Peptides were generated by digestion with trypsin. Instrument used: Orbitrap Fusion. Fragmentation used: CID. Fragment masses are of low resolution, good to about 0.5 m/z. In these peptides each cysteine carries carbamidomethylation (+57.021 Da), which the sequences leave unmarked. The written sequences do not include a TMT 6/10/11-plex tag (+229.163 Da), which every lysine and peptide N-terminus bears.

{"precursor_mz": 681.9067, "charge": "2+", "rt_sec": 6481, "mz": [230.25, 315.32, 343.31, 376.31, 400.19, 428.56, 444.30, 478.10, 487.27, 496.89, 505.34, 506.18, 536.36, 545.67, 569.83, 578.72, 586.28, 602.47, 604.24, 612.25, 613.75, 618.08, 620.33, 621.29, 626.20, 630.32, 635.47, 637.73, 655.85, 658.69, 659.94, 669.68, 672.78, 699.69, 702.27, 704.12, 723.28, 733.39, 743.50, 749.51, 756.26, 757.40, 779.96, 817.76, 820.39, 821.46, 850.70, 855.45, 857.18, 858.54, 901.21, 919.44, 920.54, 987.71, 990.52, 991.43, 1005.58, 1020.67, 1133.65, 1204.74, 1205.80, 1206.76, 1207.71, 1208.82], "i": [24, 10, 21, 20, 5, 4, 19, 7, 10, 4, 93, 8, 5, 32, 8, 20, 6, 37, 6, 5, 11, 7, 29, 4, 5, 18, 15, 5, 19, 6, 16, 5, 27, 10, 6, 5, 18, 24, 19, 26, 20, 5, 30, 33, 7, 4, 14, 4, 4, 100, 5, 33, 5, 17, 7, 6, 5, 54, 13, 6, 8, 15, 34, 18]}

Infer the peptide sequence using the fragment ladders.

The neutral mass is 1361.799 Da for the 2+ precursor at m/z 681.9067.

y ladder, starting at 19.018 for water plus a proton, read from the C-terminus:
y1 376.31: +357.29 = K(+229.16)
y2 505.34: +129.03 = E
y3 620.33: +114.99 = D
y4 733.39: +113.06 = L/I
y5 919.44: +186.05 = W
y6 1020.67: +101.23 = T
The whole peptide (MH+) lies 342.14 above the last y ion, matching L/I with the terminal +229.16

Series: b; read from: N-terminus; start: a proton (1.007):
b1 343.31: +342.30 = L/I with the terminal +229.16
b2 444.30: +100.99 = T
b3 630.32: +186.02 = W
b4 743.50: +113.18 = L/I
b5 858.54: +115.04 = D
b6 987.71: +129.17 = E
Difference between MH+ less water and the last b ion: 357.09 = K(+229.16)

Answer: the peptide is LTWIDEK, with calculated mass 1361.796 Da. The masses do not tell L from I, so that choice is not read from the ladders.

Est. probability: 0.99
Ions assigned: a1 315.32, b1 343.31, y1 376.31, b2 444.30, y2-H2O 487.27, y2 505.34, y2 M+1 506.18, a3 602.47, b3-H2O 612.25, y3 620.33, y3 M+1 621.29, b3 630.32, precursor-H2O(2+) 672.78, y4 733.39, b4 743.50, b5 858.54, y5 919.44, y5 M+1 920.54, b6 987.71, y6 1020.67